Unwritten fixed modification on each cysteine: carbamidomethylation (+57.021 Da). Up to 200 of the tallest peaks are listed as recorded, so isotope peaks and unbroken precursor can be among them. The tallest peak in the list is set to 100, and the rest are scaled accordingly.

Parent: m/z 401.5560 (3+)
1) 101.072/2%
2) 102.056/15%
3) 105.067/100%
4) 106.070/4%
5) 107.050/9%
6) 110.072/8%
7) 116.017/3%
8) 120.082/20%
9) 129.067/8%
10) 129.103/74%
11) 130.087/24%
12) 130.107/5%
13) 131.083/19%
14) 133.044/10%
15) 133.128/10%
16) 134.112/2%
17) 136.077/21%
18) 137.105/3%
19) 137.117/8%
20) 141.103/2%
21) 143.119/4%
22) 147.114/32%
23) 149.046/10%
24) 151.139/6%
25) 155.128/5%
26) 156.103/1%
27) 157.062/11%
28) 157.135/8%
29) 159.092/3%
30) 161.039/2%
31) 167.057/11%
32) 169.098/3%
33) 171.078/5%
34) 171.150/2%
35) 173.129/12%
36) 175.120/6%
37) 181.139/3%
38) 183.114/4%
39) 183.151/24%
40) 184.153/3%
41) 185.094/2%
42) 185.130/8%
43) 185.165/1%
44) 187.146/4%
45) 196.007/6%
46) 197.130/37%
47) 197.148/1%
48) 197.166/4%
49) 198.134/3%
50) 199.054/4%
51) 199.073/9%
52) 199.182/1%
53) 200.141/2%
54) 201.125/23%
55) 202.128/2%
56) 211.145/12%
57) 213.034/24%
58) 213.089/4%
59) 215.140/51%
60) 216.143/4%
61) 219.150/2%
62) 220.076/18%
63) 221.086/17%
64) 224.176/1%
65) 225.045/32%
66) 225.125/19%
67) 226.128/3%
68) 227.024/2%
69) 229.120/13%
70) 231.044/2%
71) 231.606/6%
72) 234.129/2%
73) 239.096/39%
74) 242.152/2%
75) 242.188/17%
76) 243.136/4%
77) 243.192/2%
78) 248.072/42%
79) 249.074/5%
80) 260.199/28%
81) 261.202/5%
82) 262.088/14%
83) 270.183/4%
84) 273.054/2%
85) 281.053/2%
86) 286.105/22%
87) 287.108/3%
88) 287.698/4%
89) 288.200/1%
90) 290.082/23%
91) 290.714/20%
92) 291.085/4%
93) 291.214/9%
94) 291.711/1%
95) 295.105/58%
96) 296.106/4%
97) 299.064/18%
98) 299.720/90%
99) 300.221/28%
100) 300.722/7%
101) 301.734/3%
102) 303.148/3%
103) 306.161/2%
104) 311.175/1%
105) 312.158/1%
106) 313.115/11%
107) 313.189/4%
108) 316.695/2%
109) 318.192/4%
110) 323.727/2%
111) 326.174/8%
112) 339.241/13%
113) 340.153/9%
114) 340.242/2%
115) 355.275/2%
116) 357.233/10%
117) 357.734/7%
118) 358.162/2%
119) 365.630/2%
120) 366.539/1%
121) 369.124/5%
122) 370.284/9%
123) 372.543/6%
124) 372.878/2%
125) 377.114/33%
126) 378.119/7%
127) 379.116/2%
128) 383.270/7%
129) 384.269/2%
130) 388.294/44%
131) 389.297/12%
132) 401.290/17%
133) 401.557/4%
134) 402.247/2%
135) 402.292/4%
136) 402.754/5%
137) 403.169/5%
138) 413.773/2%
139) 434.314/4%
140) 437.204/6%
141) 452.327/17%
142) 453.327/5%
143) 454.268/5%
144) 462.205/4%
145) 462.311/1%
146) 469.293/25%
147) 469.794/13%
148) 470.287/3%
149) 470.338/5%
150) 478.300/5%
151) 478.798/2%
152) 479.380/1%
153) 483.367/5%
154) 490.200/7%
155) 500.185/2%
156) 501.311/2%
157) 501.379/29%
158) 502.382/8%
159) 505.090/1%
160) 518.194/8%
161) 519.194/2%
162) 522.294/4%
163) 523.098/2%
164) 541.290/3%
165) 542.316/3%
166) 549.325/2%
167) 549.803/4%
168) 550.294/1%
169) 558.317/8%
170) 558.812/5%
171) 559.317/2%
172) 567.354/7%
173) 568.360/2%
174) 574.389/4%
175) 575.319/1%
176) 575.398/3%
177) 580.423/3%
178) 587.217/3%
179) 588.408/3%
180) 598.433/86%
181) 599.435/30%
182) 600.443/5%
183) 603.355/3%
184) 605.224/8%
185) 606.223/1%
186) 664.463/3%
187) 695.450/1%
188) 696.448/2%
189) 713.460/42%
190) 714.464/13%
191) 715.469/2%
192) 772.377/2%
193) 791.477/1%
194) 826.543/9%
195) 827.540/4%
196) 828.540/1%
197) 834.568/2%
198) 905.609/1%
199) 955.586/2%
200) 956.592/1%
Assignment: SCEIDPIKLK
Estimated probability: 0.99
Next best: none
Mods: only the fixed ones | Formula: C52H91N13O17S | Calculated mass: 1201.6377 Da | Mass error: +7.1 ppm | Bond coverage: 9 of 9 | Source protein: Ras GTPase-activating protein 2 (RASA2, Q15283) | Protein's organism: Homo sapiens
Ion assignments: 102.06 Imm-E, 129.10 y1-H2O, 130.09 y1-NH3, 130.11 y1-H2O 13C, 133.04 Imm-C(cam), 147.11 y1, 220.08 a2, 242.19 y2-H2O, 243.19 y2-H2O 13C, 248.07 b2, 249.07 b2 13C, 260.20 y2, 261.20 y2 13C, 299.72 y5^2, 300.22 y5^2 13C, 300.72 y5^2 13C2, 326.17 IDP internal, 339.24 PIK internal, 340.15 EID-H2O internal, 340.24 PIK internal 13C, 355.28 IKL internal, 357.23 y6^2, 357.73 y6^2 13C, 358.16 EID internal, 370.28 y3-H2O, 372.54 y9^3, 372.88 y9^3 13C, 377.11 b3, 378.12 b3 13C, 388.29 y3, 389.30 y3 13C, 401.56 precursor^3, 403.17 CEI internal, 413.77 y7^2, 452.33 PIKL internal, 453.33 PIKL internal 13C, 454.27 DPIK internal, 462.21 a4, 469.29 y8-H2O^2, 469.79 y8-H2O^2 13C, 478.30 y8^2, 478.80 y8^2 13C, 483.37 y4-H2O, 490.20 b4, 501.38 y4, 502.38 y4 13C, 518.19 CEID internal, 519.19 CEID internal 13C, 549.80 y9-NH3^2, 558.32 y9^2, 587.22 b5-H2O, 598.43 y5, 599.44 y5 13C, 600.44 y5 13C2, 605.22 b5, 606.22 b5 13C, 695.45 y6-H2O, 713.46 y6, 714.46 y6 13C, 715.47 y6 13C2, 826.54 y7, 827.54 y7 13C, 828.54 y7 13C2, 955.59 y8, 956.59 y8 13C

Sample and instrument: The biological material was derived from Homo sapiens. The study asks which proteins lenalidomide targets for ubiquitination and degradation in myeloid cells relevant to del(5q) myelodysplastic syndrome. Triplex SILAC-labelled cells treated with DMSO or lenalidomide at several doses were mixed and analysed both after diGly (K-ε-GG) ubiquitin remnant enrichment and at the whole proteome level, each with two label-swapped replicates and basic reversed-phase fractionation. Sample details: extract: whole proteome; method: triplex SILAC (light/medium/heavy), basic reversed-phase fractionation, Q Exactive; silac mix: light DMSO, medium lenalidomide 1 uM, heavy lenalidomide 10 uM; fraction: 20. Proteins were subjected to digestion with trypsin. Ions fragmented via HCD.